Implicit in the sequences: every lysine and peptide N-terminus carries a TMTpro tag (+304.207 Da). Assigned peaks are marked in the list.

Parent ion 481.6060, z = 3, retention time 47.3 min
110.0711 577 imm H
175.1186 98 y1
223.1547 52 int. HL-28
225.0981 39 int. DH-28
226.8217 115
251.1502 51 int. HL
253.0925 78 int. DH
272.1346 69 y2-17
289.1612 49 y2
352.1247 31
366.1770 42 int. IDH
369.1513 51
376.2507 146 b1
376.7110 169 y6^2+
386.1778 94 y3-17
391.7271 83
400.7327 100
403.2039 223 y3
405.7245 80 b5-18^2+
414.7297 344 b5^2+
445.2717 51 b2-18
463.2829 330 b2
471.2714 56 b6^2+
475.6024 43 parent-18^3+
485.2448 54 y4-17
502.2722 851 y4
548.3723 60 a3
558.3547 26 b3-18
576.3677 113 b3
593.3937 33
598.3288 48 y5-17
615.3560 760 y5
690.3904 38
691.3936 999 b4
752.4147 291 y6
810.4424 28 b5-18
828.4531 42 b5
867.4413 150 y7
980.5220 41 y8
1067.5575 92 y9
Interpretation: ASIDHLVNNR (prob. 99%)
Elemental formula: C55[13C]7H104N18[15N]2O19; Monoisotopic mass: 1441.7962 Da; Error: -0.0 ppm; Explained intensity: 93%; Bonds covered: 9 of 9; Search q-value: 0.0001; Neutral mass: 1441.796 Da

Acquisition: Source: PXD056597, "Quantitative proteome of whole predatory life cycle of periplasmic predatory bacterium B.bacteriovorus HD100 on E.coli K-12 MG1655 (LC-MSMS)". Organism of origin: Bdellovibrio bacteriovorus HD100. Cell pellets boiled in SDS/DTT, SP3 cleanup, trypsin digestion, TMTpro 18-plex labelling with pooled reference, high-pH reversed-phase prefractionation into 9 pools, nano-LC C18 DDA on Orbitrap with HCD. Conditions of this sample: strain: HD100 and K-12 MG1655; material: cell pellet; genotype: wild type; medium: Ca/HEPES buffer. Enzyme used for proteolysis: trypsin. Spectra from Orbitrap Fusion Lumos.